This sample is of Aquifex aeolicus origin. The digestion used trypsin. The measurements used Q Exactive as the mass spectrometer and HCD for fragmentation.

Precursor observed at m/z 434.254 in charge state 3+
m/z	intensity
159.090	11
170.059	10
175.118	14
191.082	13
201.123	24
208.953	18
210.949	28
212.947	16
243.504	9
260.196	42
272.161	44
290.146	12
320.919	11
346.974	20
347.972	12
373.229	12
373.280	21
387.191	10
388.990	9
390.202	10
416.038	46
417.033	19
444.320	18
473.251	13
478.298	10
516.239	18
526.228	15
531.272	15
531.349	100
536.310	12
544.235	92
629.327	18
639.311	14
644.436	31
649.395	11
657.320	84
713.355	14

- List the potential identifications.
  EREELLSALLK
P(correct): 99%

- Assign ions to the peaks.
  y5 (531.349), b4 (544.235), b5 (657.320), internal-LSA (272.161), y2 (260.196), y6 (644.436), internal-LS (201.123), y3 (373.280), y4 (444.320), a4 (516.239), a5 (629.327), b4-H2O (526.228), b5-H2O (639.311)

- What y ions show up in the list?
  y2, y3, y4, y5 and y6.

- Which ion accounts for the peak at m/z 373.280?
  m/z 373.280 is y3: the last 3 residues (LLK), charge 1+.

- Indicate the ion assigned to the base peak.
  The peak at m/z 531.349 is the ion y5, which here means the last 5 residues (SALLK), charge 1+.

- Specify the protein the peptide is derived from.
  Flagellar motor switch protein FliM (aq_1238, O67283), residues 105 to 115.